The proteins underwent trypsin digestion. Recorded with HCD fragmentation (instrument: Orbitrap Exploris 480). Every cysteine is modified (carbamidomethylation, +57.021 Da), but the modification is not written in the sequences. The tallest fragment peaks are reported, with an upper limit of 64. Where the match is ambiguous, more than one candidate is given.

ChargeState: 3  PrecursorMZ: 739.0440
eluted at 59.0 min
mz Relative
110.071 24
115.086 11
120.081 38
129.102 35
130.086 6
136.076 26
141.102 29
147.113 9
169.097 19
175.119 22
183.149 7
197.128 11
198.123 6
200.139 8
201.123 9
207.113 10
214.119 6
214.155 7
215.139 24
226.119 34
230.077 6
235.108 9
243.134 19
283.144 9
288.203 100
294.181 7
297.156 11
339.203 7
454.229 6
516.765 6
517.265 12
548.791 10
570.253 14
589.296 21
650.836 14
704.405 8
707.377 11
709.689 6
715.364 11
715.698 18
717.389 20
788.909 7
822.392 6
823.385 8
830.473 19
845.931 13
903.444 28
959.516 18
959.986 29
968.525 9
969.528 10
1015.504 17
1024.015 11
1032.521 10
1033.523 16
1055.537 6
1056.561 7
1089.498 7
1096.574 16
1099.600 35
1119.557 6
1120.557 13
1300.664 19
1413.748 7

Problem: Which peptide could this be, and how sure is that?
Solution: APQIDNYLGFHEIKGEDLR (0.99)

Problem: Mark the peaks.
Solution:
| m/z | ion |
|---|---|
| 175.119 | y1 |
| 288.203 | y2 |
| 589.296 | y5 |
| 717.389 | y6 |
| 830.473 | y7 |
| 959.516 | y8 |
| 1096.574 | y9 |
| 548.791 | y9 2+ |
| 1300.664 | y11 |
| 650.836 | y11 2+ |
| 1413.748 | y12 |
| 707.377 | y12 2+ |
| 788.909 | y13 2+ |
| 845.931 | y14 2+ |
| 903.444 | y15 2+ |
| 959.986 | y16 2+ |
| 1024.015 | y17 2+ |
| 715.364 | y18 3+ |
| 169.097 | b2 |
| 297.156 | b3 |
| 1015.504 | y17-NH3 2+ |
| 141.102 | a2 |
| 198.123 | internal PQ-CO |
| 215.139 | internal EI-CO |
| 226.119 | internal PQ |
| 230.077 | internal DN |
| 243.134 | internal EI |
| 339.203 | internal PQI |
| 454.229 | internal PQID |
| 110.071 | imm H |
| 120.081 | imm F |
| 136.076 | imm Y |
| 715.698 | y18 3+ iso1 |